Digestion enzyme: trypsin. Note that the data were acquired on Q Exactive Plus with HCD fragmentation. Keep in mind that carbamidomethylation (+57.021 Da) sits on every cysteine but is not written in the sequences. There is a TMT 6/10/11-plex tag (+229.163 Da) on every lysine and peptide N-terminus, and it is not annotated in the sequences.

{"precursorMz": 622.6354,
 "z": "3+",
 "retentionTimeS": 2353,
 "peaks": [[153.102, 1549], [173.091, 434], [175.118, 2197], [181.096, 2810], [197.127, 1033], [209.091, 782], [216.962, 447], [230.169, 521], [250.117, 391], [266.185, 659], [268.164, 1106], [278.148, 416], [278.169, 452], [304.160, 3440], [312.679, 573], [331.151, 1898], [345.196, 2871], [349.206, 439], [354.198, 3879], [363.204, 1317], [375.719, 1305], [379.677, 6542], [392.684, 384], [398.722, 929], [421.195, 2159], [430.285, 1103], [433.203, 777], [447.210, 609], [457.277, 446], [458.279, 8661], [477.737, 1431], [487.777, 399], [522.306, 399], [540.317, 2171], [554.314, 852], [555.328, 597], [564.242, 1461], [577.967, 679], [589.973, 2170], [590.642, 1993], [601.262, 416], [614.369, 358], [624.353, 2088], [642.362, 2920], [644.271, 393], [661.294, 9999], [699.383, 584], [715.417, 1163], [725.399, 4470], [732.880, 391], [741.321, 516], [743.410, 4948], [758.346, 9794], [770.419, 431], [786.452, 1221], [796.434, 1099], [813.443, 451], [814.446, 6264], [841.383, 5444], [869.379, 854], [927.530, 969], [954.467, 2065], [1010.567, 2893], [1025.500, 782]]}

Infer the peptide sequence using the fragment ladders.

The precursor has m/z 622.6354 and charge 3+, which gives a neutral mass of 1864.884 Da.

y series, read from the C-terminus, starting from water plus a proton (19.018):
y1 175.118: +156.100 = R
y2 304.160: +129.042 = E
y3 433.203: +129.043 = E
y4 564.242: +131.039 = M
y5 661.294: +97.052 = P
y6 758.346: +97.052 = P
Delta mass, final y ion to intact peptide (MH+): 1107.55 = an unresolved gap

b ladder (N-terminus first), start = proton (1.007):
b1 345.196: +344.189 = D with the terminal +229.16
b2 458.279: +113.083 = L/I
b3 555.328: +97.049 = P
b4 642.362: +87.034 = S
b5 743.410: +101.048 = T
b6 814.446: +71.036 = A
b7 927.530: +113.084 = L/I

Between the cleavages of b 927.530 and y 758.346, by the precursor mass: 181.02 = T(+79.97)

matched_peptide = DLPSTALT[+79.9663]PPMEER; calculated_mass = 1864.884 Da. The masses do not tell L from I, so that choice is not read from the ladders.

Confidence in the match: 0.99
Marked peaks:
  661.29 y5
  758.35 y6
  458.28 b2
  379.68 y6^2
  814.45 b6
  841.38 y7-98
  743.41 b5
  725.40 b5-18
  304.16 y2
  642.36 b4
  1010.57 b8-98
  345.20 b1
  175.12 y1
  589.97 p-98^3
  421.20 y7-98^2
  624.35 b4-18
  954.47 y8-98
  331.15 y5^2
  564.24 y4
  477.74 y8-98^2
  786.45 a6
  715.42 a5
  430.29 a2
  796.43 b6-18
  927.53 b7
  1025.50 y9-98
  433.20 y3
  555.33 b3
  230.17 whole tag
  741.32 y6-17
  173.09 internal-TA
  644.27 y5-17
  614.37 a4